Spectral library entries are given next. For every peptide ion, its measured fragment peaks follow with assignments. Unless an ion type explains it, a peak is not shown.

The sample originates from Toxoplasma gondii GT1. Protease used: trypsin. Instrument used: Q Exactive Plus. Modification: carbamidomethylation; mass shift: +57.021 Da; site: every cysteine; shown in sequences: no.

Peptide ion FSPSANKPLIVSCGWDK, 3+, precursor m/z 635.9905
mz 1174.591 abund 1.000 [y_10]
mz 752.301 abund 0.958 [y_6]
mz 207.113 abund 0.751 [a_2]
mz 851.370 abund 0.661 [y_7]
mz 558.293 abund 0.389 [y_15^3+ M+1]
mz 836.433 abund 0.351 [y_15^2+]
mz 787.899 abund 0.342 [y_14^2+]
mz 557.956 abund 0.308 [y_15^3+]
mz 665.273 abund 0.288 [y_5]
mz 498.266 abund 0.278 [int(PSANK)]
mz 185.092 abund 0.239 [int(SP)]
mz 235.108 abund 0.236 [b_2]
mz 159.092 abund 0.228 [Imm-W]
mz 964.458 abund 0.216 [y_8]
mz 157.097 abund 0.214 [int(SP-CO)]
mz 505.241 abund 0.198 [y_4]
mz 370.172 abund 0.195 [int(PSAN)]
mz 244.128 abund 0.182 [y_2-H2O]
mz 243.145 abund 0.179 [int(NK)]
mz 211.144 abund 0.149 [int(PL)]
mz 262.139 abund 0.135 [y_2]
mz 147.112 abund 0.073 [y_1]
mz 167.081 abund 0.073 [int(SP-H2O)]
mz 827.916 abund 0.073 [y_15-NH3^2+]
mz 324.228 abund 0.072 [int(PLI)]
Certainty: 99%

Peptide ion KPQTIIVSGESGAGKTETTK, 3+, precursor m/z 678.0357
mz 681.427 abund 1.000 [b_6]
mz 490.258 abund 0.832 [y_10^2+]
mz 764.414 abund 0.704 [y_7]
mz 780.501 abund 0.639 [b_7]
mz 979.502 abund 0.617 [y_10]
mz 672.363 abund 0.599 [prec-NH3^3+]
mz 892.477 abund 0.541 [y_9]
mz 568.346 abund 0.487 [b_5]
mz 579.302 abund 0.420 [y_5]
mz 1252.602 abund 0.416 [y_13]
mz 924.551 abund 0.363 [b_9]
mz 672.033 abund 0.361 [prec-H2O^3+]
mz 274.102 abund 0.329 [int(SGE)]
mz 446.740 abund 0.327 [y_9^2+]
mz 626.801 abund 0.299 [y_13^2+]
mz 226.118 abund 0.288 [int(PQ)]
mz 583.289 abund 0.194 [y_12^2+]
mz 952.506 abund 0.188 [y_19^2+]
mz 226.155 abund 0.187 [b_2]
mz 248.161 abund 0.169 [y_2]
mz 1053.591 abund 0.168 [b_10]
mz 943.994 abund 0.168 [y_19-NH3^2+]
mz 835.458 abund 0.167 [y_8]
mz 147.112 abund 0.160 [y_1]
mz 349.208 abund 0.154 [y_3]
mz 707.394 abund 0.152 [y_6]
mz 145.060 abund 0.136 [int(SG)]
mz 867.519 abund 0.134 [b_8]
mz 1165.573 abund 0.121 [y_12]
Certainty: 99%